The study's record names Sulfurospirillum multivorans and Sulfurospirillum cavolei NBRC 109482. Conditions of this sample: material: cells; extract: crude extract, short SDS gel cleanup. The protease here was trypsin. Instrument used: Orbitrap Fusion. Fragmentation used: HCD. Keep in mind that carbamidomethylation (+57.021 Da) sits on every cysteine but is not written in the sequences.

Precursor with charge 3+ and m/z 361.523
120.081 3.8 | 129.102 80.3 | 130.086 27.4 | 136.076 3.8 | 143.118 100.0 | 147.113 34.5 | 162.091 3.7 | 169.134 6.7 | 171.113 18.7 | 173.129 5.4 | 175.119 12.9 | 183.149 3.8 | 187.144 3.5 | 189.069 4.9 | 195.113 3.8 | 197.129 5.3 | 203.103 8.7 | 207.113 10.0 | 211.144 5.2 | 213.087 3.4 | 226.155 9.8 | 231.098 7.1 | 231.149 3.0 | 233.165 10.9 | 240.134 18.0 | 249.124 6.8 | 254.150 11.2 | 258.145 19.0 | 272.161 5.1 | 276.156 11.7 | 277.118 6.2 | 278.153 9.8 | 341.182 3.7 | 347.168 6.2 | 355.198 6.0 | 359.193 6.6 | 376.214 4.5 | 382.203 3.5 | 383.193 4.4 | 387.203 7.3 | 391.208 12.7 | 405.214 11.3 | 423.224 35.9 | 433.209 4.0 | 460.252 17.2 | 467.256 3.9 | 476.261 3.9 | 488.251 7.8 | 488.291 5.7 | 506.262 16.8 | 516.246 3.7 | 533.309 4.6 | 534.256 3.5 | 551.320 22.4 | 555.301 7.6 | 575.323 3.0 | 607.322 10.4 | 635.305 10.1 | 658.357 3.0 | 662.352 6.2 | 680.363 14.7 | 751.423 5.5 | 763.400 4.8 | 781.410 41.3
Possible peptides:
  MGLTEKFEK	0.99
Mods: none; Elemental formula: C48H79N11O15S; Theoretical neutral mass: 1081.5478 Da; Intensity explained: 51%; Protein: D-lactate dehydrogenase (cytochrome) (SMUL_0787, A0AA86DYV9); Taxon: Sulfurospirillum multivorans; Measured neutral mass: 1081.547 Da
Ion assignments:
m/z 120.081: imm. F
m/z 129.102: y1-H2O
m/z 130.086: y1-NH3
m/z 147.113: y1
m/z 189.069: b2
m/z 254.150: internal-GLT-H2O
m/z 258.145: y2-H2O
m/z 272.161: internal-GLT
m/z 276.156: y2
m/z 341.182: internal-TEK-H2O
m/z 359.193: internal-TEK
m/z 382.203: y6-H2O++
m/z 391.208: y6++
m/z 405.214: y3-H2O
m/z 423.224: y3
m/z 467.256: y8-H2O++
m/z 476.261: y8++
m/z 506.262: internal-TEKF
m/z 533.309: y4-H2O
m/z 534.256: internal-EKFE
m/z 551.320: y4
m/z 662.352: y5-H2O
m/z 680.363: y5
m/z 763.400: y6-H2O
m/z 781.410: y6